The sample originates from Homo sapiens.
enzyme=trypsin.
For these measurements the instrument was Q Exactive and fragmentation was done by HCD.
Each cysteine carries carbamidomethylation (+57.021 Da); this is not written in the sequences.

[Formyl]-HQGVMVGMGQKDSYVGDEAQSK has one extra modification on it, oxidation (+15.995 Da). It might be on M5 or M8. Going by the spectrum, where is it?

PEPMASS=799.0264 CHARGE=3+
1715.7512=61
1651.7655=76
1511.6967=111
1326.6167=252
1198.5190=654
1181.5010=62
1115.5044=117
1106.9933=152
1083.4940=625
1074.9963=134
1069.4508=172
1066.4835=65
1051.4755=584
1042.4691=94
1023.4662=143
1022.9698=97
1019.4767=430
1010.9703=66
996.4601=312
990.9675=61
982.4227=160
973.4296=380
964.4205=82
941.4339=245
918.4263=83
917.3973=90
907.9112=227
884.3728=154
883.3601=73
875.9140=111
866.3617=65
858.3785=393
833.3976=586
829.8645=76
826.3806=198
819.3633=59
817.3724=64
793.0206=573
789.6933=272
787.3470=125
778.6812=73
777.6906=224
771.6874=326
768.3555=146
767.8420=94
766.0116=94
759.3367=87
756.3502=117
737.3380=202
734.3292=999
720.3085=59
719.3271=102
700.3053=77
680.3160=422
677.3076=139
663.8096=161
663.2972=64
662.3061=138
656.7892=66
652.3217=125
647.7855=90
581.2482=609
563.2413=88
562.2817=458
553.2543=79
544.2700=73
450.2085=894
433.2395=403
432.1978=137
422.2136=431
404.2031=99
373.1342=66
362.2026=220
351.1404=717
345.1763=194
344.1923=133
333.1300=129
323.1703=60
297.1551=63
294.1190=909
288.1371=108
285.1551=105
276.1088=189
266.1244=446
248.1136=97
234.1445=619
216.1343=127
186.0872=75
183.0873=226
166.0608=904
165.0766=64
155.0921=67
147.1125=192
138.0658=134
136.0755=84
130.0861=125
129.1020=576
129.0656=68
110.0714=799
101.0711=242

The modification resides on M8; written in full, [Formyl]-HQGVMVGM[Oxidation]GQKDSYVGDEAQSK. Fits M8, not M5: b5 at 581.2482, b6 at 680.3160 and y16(2+) at 858.3785.

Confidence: 90%
Interpreted peaks: imm(Q) (101.07), imm(H) (110.07), y1-H2O (129.10), y1-NH3 (130.09), imm(Y) (136.08), a1 (138.07), y1 (147.11), b1 (166.06), int QG (186.09), y2-H2O (216.13), y2 (234.14), a2 (266.12), b2-H2O (276.11), int QGV (285.16), int GVM (288.14), b2 (294.12), b3-H2O (333.13), y3-H2O (344.19), y3-NH3 (345.18), b3 (351.14), y3 (362.20), int GDEA (373.13), a4 (422.21), b4-H2O (432.20), y4 (433.24), b4 (450.21), y5-H2O (544.27), a5 (553.25), y5 (562.28), b5-H2O (563.24), b5 (581.25), b12-H2O(2+) (647.79), a6 (652.32), b12(2+) (656.79), b6-H2O (662.31), y12(2+) (663.81), y6 (677.31), b6 (680.32), b13(2+) (700.31), b7-H2O (719.33), b7-NH3 (720.31), y7 (734.33), b7 (737.34), y14(2+) (756.35), prec-CH4SO(3+) (777.69), prec-H2O(3+) (793.02), y16-CH4SO(2+) (826.38), y15(2+) (829.86), y8 (833.40), y16(2+) (858.38), b8-H2O (866.36), y17-CH4SO(2+) (875.91), b8 (884.37), y17(2+) (907.91), b17(2+) (917.40), y18-CH4SO(2+) (941.43), y18-H2O(2+) (964.42), y18(2+) (973.43), y19-CH4SO(2+) (990.97), y9 (996.46), y20-CH4SO(2+) (1019.48), y19(2+) (1022.97), y19(2+) isotope (1023.47), y20-H2O(2+) (1042.47), y20(2+) (1051.48), b10 (1069.45), y10 (1083.49), y21-NH3(2+) (1106.99), y21(2+) (1115.50), y11-NH3 (1181.50), y11 (1198.52), y12 (1326.62), y14 (1511.70), y16 (1715.75)